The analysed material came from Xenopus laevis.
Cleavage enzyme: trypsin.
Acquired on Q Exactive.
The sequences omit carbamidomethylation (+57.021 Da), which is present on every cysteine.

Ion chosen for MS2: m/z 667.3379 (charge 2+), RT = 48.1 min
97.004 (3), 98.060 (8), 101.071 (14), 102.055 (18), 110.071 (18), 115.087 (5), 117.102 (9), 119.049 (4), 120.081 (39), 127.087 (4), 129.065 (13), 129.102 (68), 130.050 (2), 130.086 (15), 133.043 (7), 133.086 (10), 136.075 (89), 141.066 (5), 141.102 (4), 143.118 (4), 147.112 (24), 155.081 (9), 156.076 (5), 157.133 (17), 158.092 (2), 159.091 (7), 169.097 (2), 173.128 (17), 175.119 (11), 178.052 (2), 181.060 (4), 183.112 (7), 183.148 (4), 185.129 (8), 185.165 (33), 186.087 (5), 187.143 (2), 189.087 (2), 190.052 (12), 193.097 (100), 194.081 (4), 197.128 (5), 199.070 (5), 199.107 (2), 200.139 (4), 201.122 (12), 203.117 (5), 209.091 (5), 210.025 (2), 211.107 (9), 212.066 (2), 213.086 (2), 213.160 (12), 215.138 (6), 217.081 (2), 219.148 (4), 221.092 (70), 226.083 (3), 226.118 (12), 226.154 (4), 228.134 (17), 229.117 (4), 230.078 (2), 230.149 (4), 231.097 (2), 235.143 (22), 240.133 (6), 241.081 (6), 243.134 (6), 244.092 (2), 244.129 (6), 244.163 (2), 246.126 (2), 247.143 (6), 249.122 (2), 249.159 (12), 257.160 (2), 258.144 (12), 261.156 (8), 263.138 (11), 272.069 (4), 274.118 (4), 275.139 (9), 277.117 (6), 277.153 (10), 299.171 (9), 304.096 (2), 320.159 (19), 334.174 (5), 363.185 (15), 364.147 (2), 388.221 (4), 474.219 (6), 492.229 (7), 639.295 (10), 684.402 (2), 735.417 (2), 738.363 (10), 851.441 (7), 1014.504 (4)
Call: GYVYLVFESEK
Est. probability: 0.99
Formula: C64H92N12O19
Theoretical neutral mass: 1332.6602 Da
Precursor error: +0.8 ppm
Matched intensity: 61%
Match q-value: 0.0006
Precursor neutral mass: 1332.661 Da
Order not shown by the fragments: G1-Y2, S9-E10
Matched peaks:
imm(E)	102.06
imm(F)	120.08
y1-H2O	129.10
y1-NH3	130.09
imm(Y)	136.08
y1	147.11
LV-CO internal	185.17
ES-CO internal	189.09
a2	193.10
ES-H2O internal	199.07
LV internal	213.16
ES internal	217.08
VF-CO internal	219.15
b2	221.09
YV-CO internal	235.14
VF internal	247.14
FE-CO internal	249.12
YL-CO internal	249.16
y2-H2O	258.14
YV internal	263.14
FE internal	277.12
YL internal	277.15
b3	320.16
y3	363.19
FES internal	364.15
y4-H2O	474.22
y4	492.23
y5	639.30
y6	738.36
y7	851.44
y8	1014.50